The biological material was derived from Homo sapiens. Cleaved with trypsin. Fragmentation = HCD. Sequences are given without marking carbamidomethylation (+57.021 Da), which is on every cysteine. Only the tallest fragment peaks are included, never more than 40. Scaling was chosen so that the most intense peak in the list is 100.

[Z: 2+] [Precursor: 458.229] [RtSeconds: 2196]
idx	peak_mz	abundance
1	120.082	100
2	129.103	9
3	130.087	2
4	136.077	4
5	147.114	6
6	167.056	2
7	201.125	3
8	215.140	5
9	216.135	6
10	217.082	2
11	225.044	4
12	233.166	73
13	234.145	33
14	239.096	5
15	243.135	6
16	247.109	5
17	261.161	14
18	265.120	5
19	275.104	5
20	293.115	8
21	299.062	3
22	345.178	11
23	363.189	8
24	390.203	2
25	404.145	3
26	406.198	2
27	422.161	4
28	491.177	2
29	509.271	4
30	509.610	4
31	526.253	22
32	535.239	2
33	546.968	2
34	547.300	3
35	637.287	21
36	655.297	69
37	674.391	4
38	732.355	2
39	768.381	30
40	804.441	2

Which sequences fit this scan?
FLQ[Deamidated]YESK
Reliability: 0.99

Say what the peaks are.
120.08 -> imm. F | 129.10 -> y1-H2O | 130.09 -> y1-NH3 | 136.08 -> imm. Y | 147.11 -> y1 | 215.14 -> int LQ[Deamidated]-CO | 216.14 -> y2-H2O | 217.08 -> int ES | 233.17 -> a2 | 234.15 -> y2 | 243.14 -> int LQ[Deamidated] | 261.16 -> b2 | 265.12 -> int Q[Deamidated]Y-CO | 293.12 -> int Q[Deamidated]Y | 345.18 -> y3-H2O | 363.19 -> y3 | 390.20 -> b3 | 404.15 -> int Q[Deamidated]YE-H2O | 406.20 -> int LQ[Deamidated]Y | 422.16 -> int Q[Deamidated]YE | 526.25 -> y4 | 535.24 -> int LQ[Deamidated]YE | 637.29 -> y5-H2O | 655.30 -> y5 | 768.38 -> y6

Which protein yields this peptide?
Cyclin-dependent kinase 17 (CDK17, Q00537), residues 453 to 459.

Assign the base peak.
For m/z 120.082, the assignment is imm. F: the immonium ion of phenylalanine.

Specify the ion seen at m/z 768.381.
The signal at m/z 768.381 corresponds to y6, namely the last 6 residues (LQYESK), charge 1+.

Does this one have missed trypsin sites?
No, none.